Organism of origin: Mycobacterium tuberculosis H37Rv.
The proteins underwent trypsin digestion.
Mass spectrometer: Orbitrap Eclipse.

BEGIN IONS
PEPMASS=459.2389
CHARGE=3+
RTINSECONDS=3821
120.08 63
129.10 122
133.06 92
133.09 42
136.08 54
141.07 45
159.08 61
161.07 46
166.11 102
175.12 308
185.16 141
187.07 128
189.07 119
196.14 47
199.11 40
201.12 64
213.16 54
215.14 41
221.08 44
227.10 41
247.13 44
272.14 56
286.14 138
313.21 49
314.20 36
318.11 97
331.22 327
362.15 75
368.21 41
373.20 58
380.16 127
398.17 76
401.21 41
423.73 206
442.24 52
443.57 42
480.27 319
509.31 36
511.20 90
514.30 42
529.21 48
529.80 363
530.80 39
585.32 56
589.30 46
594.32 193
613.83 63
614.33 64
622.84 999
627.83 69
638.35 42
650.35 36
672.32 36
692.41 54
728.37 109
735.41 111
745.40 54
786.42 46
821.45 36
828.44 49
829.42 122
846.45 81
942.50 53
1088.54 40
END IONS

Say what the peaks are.
141.07 internal TG-H2O
159.08 internal TG
161.07 a2+
166.11 y2++
175.12 y1+
185.16 internal VL-CO
187.07 internal GE
189.07 b2+
213.16 internal VL
215.14 internal LT
272.14 internal DR
286.14 internal GEV
313.21 y2-H2O+
314.20 y2-NH3+
318.11 b3+
331.22 y2+
373.20 y6++
401.21 internal LTGE
423.73 y7++
480.27 y8++
529.80 y9++
585.32 y10-H2O++
594.32 y10++
613.83 y11-H2O++
614.33 y11-H2O++ 13C
622.84 y11++
728.37 y6-NH3+
745.40 y6+
828.44 y7-H2O+
829.42 y7-NH3+
846.45 y7+
942.50 y8-NH3+

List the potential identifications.
#1 MGEVLTGELDRR 0.99

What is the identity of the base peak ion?
Ion: y11++. m/z: 622.84. Corresponds to the last 11 residues (GEVLTGELDRR), charge 2+.